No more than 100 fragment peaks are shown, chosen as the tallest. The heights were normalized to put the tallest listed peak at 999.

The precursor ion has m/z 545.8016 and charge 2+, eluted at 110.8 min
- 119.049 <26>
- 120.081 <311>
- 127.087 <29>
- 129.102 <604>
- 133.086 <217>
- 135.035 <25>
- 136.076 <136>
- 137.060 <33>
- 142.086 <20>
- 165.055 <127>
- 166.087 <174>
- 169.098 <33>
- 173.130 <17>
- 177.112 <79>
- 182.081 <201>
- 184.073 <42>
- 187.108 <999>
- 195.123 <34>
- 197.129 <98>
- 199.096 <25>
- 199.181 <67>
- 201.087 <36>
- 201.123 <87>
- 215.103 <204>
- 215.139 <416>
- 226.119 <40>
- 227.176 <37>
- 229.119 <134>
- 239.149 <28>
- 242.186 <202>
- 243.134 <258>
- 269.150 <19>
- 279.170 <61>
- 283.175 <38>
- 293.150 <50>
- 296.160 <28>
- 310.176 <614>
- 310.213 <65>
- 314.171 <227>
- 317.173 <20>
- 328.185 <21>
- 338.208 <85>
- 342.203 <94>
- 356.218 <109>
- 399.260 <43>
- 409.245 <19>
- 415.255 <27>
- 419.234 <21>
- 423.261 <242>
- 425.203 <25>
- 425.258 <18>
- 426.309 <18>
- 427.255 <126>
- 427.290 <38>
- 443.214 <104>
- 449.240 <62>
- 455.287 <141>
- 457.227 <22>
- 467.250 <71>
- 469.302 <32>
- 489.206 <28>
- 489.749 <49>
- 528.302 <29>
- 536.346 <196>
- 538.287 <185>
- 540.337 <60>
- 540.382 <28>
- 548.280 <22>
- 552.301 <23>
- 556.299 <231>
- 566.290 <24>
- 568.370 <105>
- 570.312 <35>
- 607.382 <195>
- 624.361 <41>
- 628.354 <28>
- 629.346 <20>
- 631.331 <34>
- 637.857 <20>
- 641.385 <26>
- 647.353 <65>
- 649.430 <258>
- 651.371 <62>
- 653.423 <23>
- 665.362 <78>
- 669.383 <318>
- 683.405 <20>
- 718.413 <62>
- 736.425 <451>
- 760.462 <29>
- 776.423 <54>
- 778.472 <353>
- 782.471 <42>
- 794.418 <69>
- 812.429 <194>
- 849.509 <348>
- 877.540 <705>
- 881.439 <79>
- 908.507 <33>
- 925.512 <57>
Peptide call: EVVHTVFLF 99%
Mods: none
Formula: C54H79N11O13
Monoisotopic mass: 1089.5859 Da
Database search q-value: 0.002
Order taken from the database: E1-V2, H4-T5
Peak annotations: b3-H2O = 310.176 | F immonium = 120.081 | b7 = 812.429 | y1 = 166.087 | b2 = 229.119 | a2 = 201.123 | b6 = 665.362 | b7-H2O = 794.418 | b6-H2O = 647.353 | y2 = 279.170 | b8 = 925.512 | b5 = 566.290 | b5-H2O = 548.280 | b3 = 328.185
Looks chimeric with: DVVELLIKY (2+, m/z 546.32): y1 = 182.081 | b2 = 215.103 | b3 = 314.171 | y3 = 423.261 | b4 = 443.214 | y4 = 536.346 | b5 = 556.299 | y5 = 649.430 | b6 = 669.383 | y6 = 778.472 | b7 = 782.471 | y7 = 877.540

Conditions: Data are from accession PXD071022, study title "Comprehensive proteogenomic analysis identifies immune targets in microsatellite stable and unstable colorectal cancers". In terms of species, the sample is from Homo sapiens. The sample: material: primary tumor tissue (colon); clinical group: colorectal adenocarcinoma; extract: HLA class I peptides (W6/32 immunoprecipitation). Was there a digestion step? No, the peptides were measured without protease treatment. Acquired on Orbitrap Ascend.